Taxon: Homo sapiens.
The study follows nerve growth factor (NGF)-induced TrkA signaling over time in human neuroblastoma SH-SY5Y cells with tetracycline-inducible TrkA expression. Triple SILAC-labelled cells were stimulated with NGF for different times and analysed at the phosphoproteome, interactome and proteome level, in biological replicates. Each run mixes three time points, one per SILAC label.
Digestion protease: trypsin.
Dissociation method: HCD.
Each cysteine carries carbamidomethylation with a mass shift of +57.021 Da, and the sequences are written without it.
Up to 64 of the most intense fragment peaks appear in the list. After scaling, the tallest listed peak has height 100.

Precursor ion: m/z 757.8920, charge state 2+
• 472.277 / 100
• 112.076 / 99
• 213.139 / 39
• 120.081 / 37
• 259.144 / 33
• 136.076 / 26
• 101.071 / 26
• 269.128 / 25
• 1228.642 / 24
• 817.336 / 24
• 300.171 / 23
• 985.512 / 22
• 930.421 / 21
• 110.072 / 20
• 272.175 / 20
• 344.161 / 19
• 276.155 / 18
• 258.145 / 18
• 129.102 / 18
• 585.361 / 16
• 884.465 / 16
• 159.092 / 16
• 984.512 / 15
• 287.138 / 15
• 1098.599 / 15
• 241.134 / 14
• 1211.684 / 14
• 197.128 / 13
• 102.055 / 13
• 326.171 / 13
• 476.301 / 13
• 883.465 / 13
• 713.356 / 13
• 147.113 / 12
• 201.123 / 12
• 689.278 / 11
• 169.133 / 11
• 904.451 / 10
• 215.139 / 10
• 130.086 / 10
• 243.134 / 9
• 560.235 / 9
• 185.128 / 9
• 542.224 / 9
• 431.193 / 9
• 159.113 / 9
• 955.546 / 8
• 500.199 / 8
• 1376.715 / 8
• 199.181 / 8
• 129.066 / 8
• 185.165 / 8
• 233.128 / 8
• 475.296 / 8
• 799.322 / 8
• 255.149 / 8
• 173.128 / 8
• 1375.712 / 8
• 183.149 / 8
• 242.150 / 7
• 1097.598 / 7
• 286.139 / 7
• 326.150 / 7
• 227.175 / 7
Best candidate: (+42.01)-PFGSEEQLLPVEK, near certain
Modified residues: acetylation on the N-terminus
Chemical formula: C69H107N15O23
Cleavages seen: 11 of 12
From protein: U5 small nuclear ribonucleoprotein 200 kDa helicase (SNRNP200, O75643)
Organism: Homo sapiens
Neutral mass: 1513.769 Da
Residues whose order the peaks leave open: P10-V11
Labelled peaks: 472.277: y4; 112.076: a1; 120.081: imm F; 259.144: a2; 101.071: imm Q; 269.128: b2-H2O; 1228.642: y11; 817.336: b7; 930.421: b8; 344.161: b3; 276.155: y2; 258.145: y2-H2O; 129.102: y1-H2O; 585.361: y5; 287.138: b2; 197.128: PV internal; 102.055: imm E; 326.171: PVE internal; 147.113: y1; 689.278: b6; 169.133: PV-CO internal; 130.086: y1-NH3; 560.235: b5; 542.224: b5-H2O; 431.193: b4; 955.546: y8; 1376.715: y12 isotope; 199.181: LL-CO internal; 799.322: b7-H2O; 1375.712: y12; 242.150: QL internal; 326.150: b3-H2O; 227.175: LL internal